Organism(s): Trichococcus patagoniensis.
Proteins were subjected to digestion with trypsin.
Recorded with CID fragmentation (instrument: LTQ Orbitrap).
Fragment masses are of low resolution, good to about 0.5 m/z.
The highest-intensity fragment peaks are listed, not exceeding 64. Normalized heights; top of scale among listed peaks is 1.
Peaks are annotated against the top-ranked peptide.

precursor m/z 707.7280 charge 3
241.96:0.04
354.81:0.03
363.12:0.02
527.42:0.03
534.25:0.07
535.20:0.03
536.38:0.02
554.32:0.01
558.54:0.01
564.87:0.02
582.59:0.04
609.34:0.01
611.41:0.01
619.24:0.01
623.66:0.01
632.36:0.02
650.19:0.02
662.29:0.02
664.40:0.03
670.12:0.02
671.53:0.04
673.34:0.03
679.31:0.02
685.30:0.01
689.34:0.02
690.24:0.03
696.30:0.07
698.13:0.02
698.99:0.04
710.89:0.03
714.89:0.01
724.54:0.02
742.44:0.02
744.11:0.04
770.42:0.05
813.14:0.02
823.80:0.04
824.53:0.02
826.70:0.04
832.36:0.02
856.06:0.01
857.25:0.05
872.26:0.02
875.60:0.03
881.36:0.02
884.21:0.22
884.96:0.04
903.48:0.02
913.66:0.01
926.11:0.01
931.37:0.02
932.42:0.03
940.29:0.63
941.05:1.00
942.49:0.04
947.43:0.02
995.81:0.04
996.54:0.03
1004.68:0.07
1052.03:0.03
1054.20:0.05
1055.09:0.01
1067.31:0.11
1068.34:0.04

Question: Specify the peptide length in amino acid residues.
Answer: Number of residues: 18.

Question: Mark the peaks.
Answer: 241.96 is b2; 534.25 is y9++; 744.11 is y6; 770.42 is y13++; 826.70 is y14++; 857.25 is y7; 884.21 is y15++; 940.29 is y16++; 1067.31 is y9; 1068.34 is y9 M+1

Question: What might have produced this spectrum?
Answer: IQINLEQSKPIIAFYSEK
Est. probability: 99%

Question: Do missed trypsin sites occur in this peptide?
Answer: Zero missed sites.

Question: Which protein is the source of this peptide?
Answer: Adenylate kinase (adk, A0A2T5IP74), residues 174 to 191.

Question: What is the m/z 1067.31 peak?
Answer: The peak at m/z 1067.31 belongs to y9, i.e. the last 9 residues (PIIAFYSEK), charge 1+.